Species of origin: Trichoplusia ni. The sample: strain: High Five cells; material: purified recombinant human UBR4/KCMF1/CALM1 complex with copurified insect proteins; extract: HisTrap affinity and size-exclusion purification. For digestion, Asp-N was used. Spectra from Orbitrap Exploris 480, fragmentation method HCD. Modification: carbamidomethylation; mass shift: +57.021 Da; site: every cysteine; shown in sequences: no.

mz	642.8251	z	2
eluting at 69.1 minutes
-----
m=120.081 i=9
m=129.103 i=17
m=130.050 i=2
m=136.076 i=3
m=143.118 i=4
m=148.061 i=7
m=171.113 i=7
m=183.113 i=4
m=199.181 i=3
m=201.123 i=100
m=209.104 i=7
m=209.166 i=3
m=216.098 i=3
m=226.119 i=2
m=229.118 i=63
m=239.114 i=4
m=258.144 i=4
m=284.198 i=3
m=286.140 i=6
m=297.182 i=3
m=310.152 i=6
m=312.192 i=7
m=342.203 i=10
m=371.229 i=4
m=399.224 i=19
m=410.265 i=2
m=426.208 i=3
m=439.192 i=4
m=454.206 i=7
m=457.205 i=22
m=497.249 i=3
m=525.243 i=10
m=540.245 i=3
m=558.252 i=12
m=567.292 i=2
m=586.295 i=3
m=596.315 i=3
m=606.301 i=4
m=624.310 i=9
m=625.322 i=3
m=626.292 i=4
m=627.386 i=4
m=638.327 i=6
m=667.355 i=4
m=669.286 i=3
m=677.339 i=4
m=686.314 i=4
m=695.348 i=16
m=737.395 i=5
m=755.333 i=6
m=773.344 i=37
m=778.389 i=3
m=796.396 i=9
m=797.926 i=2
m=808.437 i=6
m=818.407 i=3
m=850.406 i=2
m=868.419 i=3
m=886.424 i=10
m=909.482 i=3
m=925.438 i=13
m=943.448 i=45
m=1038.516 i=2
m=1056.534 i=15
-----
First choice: DLLGLSQTHATE
Posterior probability: 0.99
Lower-ranked matches: none
Modified residues: none
Formula: C54H89N15O21
Share of listed intensity explained: 71%
Protein match: Uncharacterized abhydrolase domain-containing protein DDB_G0269086-like (LOC113499605, A0A7E5W617)
Organism: Trichoplusia ni
Precursor neutral mass: 1283.636 Da
Order not shown by the fragments: D1-L2, H9-T11
Assigned peaks: y1 at 148.06; y4 at 457.21; y5 at 558.25; y6 at 686.31; y7 at 773.34; y8 at 886.42; y9 at 943.45; y10 at 1056.53; b2 at 229.12; b3 at 342.20; b4 at 399.22; y1-18 at 130.05; y4-18 at 439.19; y5-18 at 540.25; y6-17 at 669.29; y7-18 at 755.33; y8-18 at 868.42; y9-18 at 925.44; y10-18 at 1038.52; a2 at 201.12; a4 at 371.23; int LG-28 at 143.12; int LG at 171.11; int HA at 209.10; int SQ at 216.10; int TH at 239.11; int GLS at 258.14; int LLG at 284.20; int THA at 310.15; int SQTH at 454.21